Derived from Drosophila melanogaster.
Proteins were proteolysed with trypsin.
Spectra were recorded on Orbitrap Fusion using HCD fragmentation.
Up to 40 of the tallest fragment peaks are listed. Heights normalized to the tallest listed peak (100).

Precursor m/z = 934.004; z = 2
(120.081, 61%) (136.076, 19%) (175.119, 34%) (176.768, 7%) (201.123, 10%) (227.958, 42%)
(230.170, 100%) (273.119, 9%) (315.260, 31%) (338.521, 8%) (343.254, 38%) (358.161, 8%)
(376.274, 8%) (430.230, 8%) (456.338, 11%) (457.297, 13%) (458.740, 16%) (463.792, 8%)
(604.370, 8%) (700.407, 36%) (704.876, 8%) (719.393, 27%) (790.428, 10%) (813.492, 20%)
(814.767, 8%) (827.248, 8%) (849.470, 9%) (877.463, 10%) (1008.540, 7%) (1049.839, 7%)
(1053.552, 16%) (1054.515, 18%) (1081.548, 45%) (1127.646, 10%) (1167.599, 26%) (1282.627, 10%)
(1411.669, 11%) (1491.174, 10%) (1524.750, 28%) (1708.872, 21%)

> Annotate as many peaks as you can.
y(1) = 175.119, y(9) = 1054.515, y(10) = 1167.599, y(11) = 1282.627, y(12) = 1411.669, y(13) = 1524.750, b(1) = 343.254, b(2) = 456.338, b(4) = 700.407, b(5) = 813.492, b(8) = 1127.646, y(2)-NH3 = 273.119, a(1) = 315.260, IED internal = 358.161, imm Y = 136.076, whole tag = 230.170

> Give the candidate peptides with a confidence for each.
* (tmt)-IIEDIINSSISYDR (prob. 99%)

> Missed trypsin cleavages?
Count: 0.

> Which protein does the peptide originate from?
Torsin-like protein (Torsin, O77277), residues 305 to 318 (shared; other genes: 1).